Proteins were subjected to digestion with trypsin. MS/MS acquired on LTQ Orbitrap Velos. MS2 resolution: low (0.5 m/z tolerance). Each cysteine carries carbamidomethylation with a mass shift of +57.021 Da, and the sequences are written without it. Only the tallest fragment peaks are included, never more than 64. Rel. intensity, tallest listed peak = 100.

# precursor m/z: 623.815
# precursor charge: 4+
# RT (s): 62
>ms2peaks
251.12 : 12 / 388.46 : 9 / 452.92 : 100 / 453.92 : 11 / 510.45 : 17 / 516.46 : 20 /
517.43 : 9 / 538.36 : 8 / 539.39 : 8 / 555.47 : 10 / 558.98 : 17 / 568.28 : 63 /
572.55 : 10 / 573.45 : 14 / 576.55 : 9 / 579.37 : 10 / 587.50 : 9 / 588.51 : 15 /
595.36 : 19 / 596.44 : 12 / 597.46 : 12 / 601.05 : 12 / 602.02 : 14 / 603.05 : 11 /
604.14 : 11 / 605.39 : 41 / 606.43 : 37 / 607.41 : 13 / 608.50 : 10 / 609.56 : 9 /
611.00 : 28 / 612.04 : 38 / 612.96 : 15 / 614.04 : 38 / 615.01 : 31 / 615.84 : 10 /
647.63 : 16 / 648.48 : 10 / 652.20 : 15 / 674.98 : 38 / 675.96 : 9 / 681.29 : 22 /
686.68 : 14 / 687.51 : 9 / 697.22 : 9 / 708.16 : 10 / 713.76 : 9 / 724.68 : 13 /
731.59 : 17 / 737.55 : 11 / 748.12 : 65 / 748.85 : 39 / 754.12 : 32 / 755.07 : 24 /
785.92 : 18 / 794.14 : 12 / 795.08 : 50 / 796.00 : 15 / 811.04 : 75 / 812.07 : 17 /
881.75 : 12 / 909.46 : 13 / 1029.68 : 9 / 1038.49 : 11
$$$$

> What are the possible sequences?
{"HIALSGGEEHIITDDERPFISR": "99%"}

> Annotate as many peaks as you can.
251.12: b2+ | 388.46: y6++ | 452.92: y7++ | 510.45: y8++ | 516.46: b10++ | 579.37: b6+ | 674.98: y11++ | 731.59: y12++ | 737.55: b14++ | 748.12: y20+++ | 785.92: y21+++ or b15-H2O++ | 795.08: b15++ | 1029.68: y18++